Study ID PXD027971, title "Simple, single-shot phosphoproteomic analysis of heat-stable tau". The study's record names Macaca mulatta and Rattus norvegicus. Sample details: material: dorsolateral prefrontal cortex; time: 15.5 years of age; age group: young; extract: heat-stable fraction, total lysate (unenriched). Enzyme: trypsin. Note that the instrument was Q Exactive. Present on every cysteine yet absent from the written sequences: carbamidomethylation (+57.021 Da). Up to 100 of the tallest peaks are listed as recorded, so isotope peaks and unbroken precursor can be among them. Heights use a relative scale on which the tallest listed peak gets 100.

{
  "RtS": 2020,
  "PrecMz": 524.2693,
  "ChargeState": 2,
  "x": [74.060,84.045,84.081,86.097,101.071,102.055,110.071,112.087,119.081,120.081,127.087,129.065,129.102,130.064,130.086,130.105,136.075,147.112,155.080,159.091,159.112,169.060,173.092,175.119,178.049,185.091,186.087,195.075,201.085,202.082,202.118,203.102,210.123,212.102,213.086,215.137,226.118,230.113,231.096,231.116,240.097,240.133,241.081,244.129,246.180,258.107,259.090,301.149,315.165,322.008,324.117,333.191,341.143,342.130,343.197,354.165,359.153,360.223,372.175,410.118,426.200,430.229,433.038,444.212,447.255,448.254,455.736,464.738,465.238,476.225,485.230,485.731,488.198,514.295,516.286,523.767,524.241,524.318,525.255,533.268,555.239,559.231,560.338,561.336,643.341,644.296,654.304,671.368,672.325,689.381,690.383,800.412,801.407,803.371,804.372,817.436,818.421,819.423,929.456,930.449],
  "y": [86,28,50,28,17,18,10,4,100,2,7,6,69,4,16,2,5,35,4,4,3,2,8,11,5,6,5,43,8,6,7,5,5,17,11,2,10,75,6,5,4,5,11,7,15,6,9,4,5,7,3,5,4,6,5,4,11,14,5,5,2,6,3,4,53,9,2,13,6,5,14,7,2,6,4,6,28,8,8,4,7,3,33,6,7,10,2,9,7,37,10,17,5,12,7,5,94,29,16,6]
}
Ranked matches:
#1 TQEQ(+0.98)ISNVK (99%)
PTMs: deamidation on Q4; Elemental formula: C43H74N12O18; Calculated mass: 1046.5244 Da; Precursor mass error: -0.3 ppm; Explained intensity: 66%; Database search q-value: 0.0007; Neutral mass: 1046.524 Da
What each peak is: 147.112 is y1+, 246.180 is y2+, 360.223 is y3+, 447.255 is y4+, 560.338 is y5+, 689.381 is y6+, 818.421 is y7+, 230.113 is b2+, 359.153 is b3+, 488.198 is b4+, 129.102 is y1-H2O+, 130.086 is y1-NH3+, 343.197 is y3-NH3+, 430.229 is y4-NH3+, 671.368 is y6-H2O+, 800.412 is y7-H2O+, 929.456 is y8-NH3+, 464.738 is y8-H2O++, 212.102 is b2-H2O+, 213.086 is b2-NH3+, 341.143 is b3-H2O+, 342.130 is b3-NH3+, 74.060 is a1+, 202.118 is a2+, 202.082 is SN internal, 231.096 is EQ(+0.98)-CO internal, 240.097 is QE-H2O internal, 241.081 is EQ(+0.98)-H2O internal, 258.107 is QE internal, 259.090 is EQ(+0.98) internal, 301.149 is SNV internal, 315.165 is ISN internal, 354.165 is EQ(+0.98)I-H2O internal, 372.175 is EQ(+0.98)I internal, 84.045 is imm. E-H2O, 84.081 is imm. K-NH3, 86.097 is imm. L/I, 101.071 is imm. Q, 102.055 is imm. E, 130.105 is y1-H2O+ M+1, 231.116 is b2+ M+1, 448.254 is y4+ M+1, 465.238 is y8-H2O++ M+1, 690.383 is y6+ M+1, 819.423 is y7+ M+1